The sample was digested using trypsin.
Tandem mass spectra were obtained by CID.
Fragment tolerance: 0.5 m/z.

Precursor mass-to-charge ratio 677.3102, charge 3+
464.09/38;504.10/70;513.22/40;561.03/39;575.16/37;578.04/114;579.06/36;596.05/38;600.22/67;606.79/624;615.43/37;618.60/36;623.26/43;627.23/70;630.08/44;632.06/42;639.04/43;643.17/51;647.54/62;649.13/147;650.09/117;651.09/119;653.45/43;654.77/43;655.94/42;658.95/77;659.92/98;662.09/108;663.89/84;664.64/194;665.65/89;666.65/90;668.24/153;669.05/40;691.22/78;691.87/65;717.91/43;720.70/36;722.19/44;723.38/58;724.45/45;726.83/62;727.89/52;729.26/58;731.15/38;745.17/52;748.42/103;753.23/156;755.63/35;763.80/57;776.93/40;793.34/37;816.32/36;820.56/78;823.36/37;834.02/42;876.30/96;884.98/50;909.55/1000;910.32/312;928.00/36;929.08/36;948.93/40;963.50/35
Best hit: NFELAFTMAENLANC(+57.02)ER, probability 0.90
Molecular formula: C86H132N24O29S2; Calculated monoisotopic mass: 2028.9033 Da; Mass error: +2.7 ppm; Backbone bonds with an ion: 7 of 16; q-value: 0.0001; Neutral mass: 2028.909 Da
Peak assignments: 649.13: y5 | 578.04: y4 | 876.30: y7 | 722.19: b6 | 464.09: y3 | 575.16: b5 | 823.36: b7 | 579.06: y4 isotope